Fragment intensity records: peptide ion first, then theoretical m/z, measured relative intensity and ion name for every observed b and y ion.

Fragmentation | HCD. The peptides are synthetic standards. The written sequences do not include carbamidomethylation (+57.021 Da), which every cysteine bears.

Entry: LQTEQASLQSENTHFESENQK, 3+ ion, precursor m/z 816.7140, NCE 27
1103.996;100 [y19++]
242.150;96 [b2]
924.922;54 [y16++]
889.403;54 [y15++]
988.951;29 [y17++]
1053.472;26 [y18++]
845.887;22 [y14++]
725.316;21 [y12++]
881.400;20 [y7]
343.198;20 [b3]
789.345;15 [y13++]
605.289;13 [y5]
734.332;11 [y6]
1449.624;11 [y12]
1018.459;11 [y8]
389.214;8 [y3]
472.240;8 [b4]
758.368;6 [b7]
671.336;6 [b6]
1233.549;5 [y10]
617.278;5 [y10++]
1119.506;5 [y9]
147.113;4 [y1]
275.171;4 [y2]
600.299;4 [b5]
1577.683;4 [y13]
1362.592;3 [y11]
681.800;3 [y11++]
518.257;3 [y4]
509.733;3 [y8++]
1777.799;2 [y15]
1087.485;2 [b19++]

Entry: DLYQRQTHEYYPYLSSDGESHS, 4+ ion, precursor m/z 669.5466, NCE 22
879.400;100 [b13++]
749.341;87 [b11++]
805.296;56 [y8]
631.232;30 [y6]
935.942;30 [b14++]
718.264;29 [y7]
516.205;28 [y5]
403.152;22 [y8++]
532.248;15 [b12+++]
106.050;13 [y1]
653.307;12 [b15+++]
667.810;11 [b10++]
918.380;11 [y9]
330.141;8 [y3]
459.694;8 [y9++]
229.118;7 [b2]
624.297;6 [b14+++]
359.636;5 [y7++]
979.458;5 [b15++]
243.109;4 [y2]
459.183;3 [y4]
586.278;3 [b9++]

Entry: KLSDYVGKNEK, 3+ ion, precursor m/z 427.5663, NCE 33
575.315;100 [y5]
147.113;62 [y1]
390.198;35 [y3]
444.245;27 [b4]
674.383;26 [y6]
607.309;25 [b5]
837.446;14 [y7]
419.227;14 [y7++]
520.256;14 [y9++]
518.293;13 [y4]
288.161;10 [y5++]
1039.505;10 [y9]
952.473;9 [y8]
576.798;9 [y10++]
242.186;8 [b2]
276.155;6 [y2]
329.218;6 [b3]
476.740;5 [y8++]
706.377;3 [b6]

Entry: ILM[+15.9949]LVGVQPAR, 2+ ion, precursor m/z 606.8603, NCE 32
627.357;100 [y6]
726.426;51 [y7]
374.211;47 [b3]
839.510;44 [y8]
986.545;19 [y9]
227.175;19 [b2]
343.209;17 [y3]
471.267;14 [y4]
487.295;12 [b4]
570.336;10 [y5]
175.119;9 [y1]
493.776;5 [y9++]
586.363;4 [b5]
1099.629;3 [y10]
550.318;3 [y10++]
643.385;2 [b6]

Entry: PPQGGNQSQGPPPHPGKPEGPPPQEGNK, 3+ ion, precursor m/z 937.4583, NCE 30
716.365;100 [y14++]
690.326;72 [b14++]
831.411;61 [b17++]
1149.553;56 [y11]
1431.723;46 [y14]
1379.645;35 [b14]
930.474;30 [y18++]
951.428;26 [b10]
318.177;24 [y3]
923.458;22 [y9]
1244.602;18 [y25++]
881.947;17 [y17++]
866.437;17 [y8]
972.969;15 [b20++]
958.984;14 [y19++]
769.384;12 [y7]
447.220;10 [y4]
1247.099;9 [b25++]
944.458;9 [b19++]
672.331;9 [y6]

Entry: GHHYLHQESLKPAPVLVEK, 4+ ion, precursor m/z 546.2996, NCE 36
195.088;100 [b2]
684.429;83 [y6]
147.113;52 [y1]
488.308;40 [y4]
852.519;30 [y8]
276.155;29 [y2]
375.224;28 [y3]
608.294;28 [b5]
342.718;24 [y6++]
745.353;23 [b6]
755.466;21 [y7]
437.209;18 [b7++]
501.731;18 [b8++]
495.210;17 [b4]
332.147;17 [b3]
587.376;9 [y5]
545.247;9 [b9++]
873.411;6 [b7]

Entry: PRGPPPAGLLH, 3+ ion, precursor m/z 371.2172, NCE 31
156.077;100 [y1]
253.148;66 [b5++]
311.183;48 [b3]
408.235;44 [b4]
269.161;42 [y2]
204.621;30 [b4++]
607.356;26 [y6]
510.303;25 [y5]
439.266;20 [y4]
156.095;16 [b3++]
254.161;12 [b2]
301.674;9 [b6++]
505.288;8 [b5]
191.626;5 [y3++]
127.584;5 [b2++]
304.182;4 [y6++]
382.245;4 [y3]
704.409;3 [y7]
352.708;3 [y7++]
730.399;2 [b8]
843.484;1 [b9]

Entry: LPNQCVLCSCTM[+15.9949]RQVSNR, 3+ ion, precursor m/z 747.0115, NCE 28
1014.945;100 [y16++]
893.894;83 [y14++]
764.345;66 [y12++]
957.924;44 [y15++]
707.803;35 [y11++]
813.879;32 [y13++]
1063.472;22 [y17++]
453.246;16 [b4]
613.276;16 [b5]
211.144;15 [b2]
627.788;8 [y10++]
325.187;8 [b3]
712.345;6 [b6]
175.119;5 [y1]

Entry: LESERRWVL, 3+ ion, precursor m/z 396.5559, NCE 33
537.788;100 [y8++]
473.267;49 [y7++]
132.102;29 [y1]
528.783;25 [b8++]
365.230;21 [y5++]
573.351;5 [y4]
243.134;4 [b2]
330.166;4 [b3]

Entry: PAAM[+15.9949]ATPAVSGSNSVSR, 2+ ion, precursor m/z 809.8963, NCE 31
1060.538;100 [y11]
240.134;23 [b3]
559.254;21 [b6]
169.097;17 [b2]
1161.586;17 [y12]
793.380;17 [y8]
387.170;17 [b4]
1232.623;16 [y13]
458.207;12 [b5]
892.448;7 [y9]
706.348;6 [y7]
1379.658;6 [y14]
963.485;4 [y10]
690.333;3 [y14++]
725.851;3 [y15++]
1450.695;3 [y15]
530.773;3 [y11++]
826.413;2 [b9]
175.119;2 [y1]
262.151;2 [y2]
448.251;1 [y4]
727.344;1 [b8]
649.326;1 [y6]